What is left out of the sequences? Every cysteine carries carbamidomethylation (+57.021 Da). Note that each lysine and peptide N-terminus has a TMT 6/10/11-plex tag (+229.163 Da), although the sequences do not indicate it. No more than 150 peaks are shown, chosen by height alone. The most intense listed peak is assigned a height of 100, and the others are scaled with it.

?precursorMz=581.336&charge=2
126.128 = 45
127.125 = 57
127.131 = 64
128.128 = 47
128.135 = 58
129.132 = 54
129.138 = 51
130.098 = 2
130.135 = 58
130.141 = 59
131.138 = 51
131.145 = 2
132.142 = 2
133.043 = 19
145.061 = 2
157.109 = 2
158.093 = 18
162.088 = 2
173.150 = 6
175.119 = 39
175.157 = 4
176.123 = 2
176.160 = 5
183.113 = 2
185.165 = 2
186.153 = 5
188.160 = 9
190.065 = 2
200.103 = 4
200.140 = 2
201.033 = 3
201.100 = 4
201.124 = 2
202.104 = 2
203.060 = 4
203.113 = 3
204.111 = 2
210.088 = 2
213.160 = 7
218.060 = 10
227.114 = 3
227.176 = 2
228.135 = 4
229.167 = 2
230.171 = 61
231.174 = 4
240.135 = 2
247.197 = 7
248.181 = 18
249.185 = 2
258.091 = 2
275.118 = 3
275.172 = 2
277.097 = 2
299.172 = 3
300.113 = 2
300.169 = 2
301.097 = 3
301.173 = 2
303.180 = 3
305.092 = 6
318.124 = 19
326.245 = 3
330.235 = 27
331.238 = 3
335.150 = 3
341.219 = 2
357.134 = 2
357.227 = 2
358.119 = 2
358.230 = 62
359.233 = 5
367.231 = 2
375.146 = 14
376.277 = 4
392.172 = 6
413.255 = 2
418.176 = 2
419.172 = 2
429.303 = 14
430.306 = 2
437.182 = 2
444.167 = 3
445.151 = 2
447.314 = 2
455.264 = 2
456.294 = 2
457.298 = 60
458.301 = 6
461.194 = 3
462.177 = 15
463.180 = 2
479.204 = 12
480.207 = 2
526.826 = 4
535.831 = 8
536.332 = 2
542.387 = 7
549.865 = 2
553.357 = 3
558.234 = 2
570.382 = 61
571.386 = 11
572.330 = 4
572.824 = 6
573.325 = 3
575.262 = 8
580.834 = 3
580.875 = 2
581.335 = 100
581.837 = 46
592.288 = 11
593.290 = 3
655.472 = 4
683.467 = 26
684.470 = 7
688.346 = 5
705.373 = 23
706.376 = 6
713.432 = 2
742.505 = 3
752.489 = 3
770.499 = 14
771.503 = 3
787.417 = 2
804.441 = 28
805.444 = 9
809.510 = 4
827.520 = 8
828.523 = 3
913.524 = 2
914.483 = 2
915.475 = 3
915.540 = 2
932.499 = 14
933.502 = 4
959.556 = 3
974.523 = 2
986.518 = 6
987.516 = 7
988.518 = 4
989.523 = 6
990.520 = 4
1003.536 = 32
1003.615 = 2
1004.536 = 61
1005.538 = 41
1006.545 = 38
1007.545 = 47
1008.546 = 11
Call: QVLLSGCR
Chance of being right: 99%
Molecular formula: C46[13C]4H89N14[15N]O14S
Backbone bonds with an ion: 7 of 7
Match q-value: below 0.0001
Assigned peaks: tag reporter at 126.13; tag reporter at 127.13; tag reporter at 127.13; tag reporter at 128.13; tag reporter at 128.14; tag reporter at 129.13; tag reporter at 129.14; tag reporter at 130.14; tag reporter at 130.14; tag reporter at 131.14; tag reporter at 131.15; tag reporter+i at 132.14; Imm-C(cam) at 133.04; internal SG at 145.06; y1-H2O at 157.11; y1-NH3 at 158.09; y1 at 175.12; y1+i at 176.12; internal LS-H2O at 183.11; internal VL-CO at 185.17; internal GC-CO at 190.07; internal LS at 201.12; internal VL at 213.16; internal GC at 218.06; internal LL at 227.18; whole tag at 230.17; whole tag+i at 231.17; internal SGC at 305.09; y2-NH3 at 318.12; internal VLL at 326.25; a1 at 330.24; a1+i at 331.24; y2 at 335.15; b1 at 358.23; b1+i at 359.23; y3-NH3 at 375.15; y3 at 392.17; internal LSGC at 418.18; a2 at 429.30; a2+i at 430.31; b2 at 457.30; b2+i at 458.30; y4-H2O at 461.19; y4-NH3 at 462.18; y4-NH3+i at 463.18; y4 at 479.20; y4+i at 480.21; a3 at 542.39; b3-NH3 at 553.36; b3 at 570.38; b3+i at 571.39; precursor-H2O^2 at 572.33; precursor-NH3^2 at 572.82; precursor-NH3^2+i at 573.33; y5-NH3 at 575.26; precursor^2 at 581.34; precursor^2+i at 581.84; y5 at 592.29; y5+i at 593.29; a4 at 655.47; b4 at 683.47; b4+i at 684.47; y6-NH3 at 688.35; y6 at 705.37; y6+i at 706.38; a5 at 742.51; b5-H2O at 752.49; b5 at 770.50; b5+i at 771.50; y7-NH3 at 787.42; y7 at 804.44; y7+i at 805.44; b6-H2O at 809.51; b6 at 827.52; b6+i at 828.52

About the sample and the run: The sample was prepared from Mus musculus. Experimental condition: material: spinal cord, Triton X-100 insoluble fraction; extract: 0.5% Triton X-100 insoluble fraction. Enzymatic digestion was performed using trypsin. MS instrument: Orbitrap Fusion Lumos.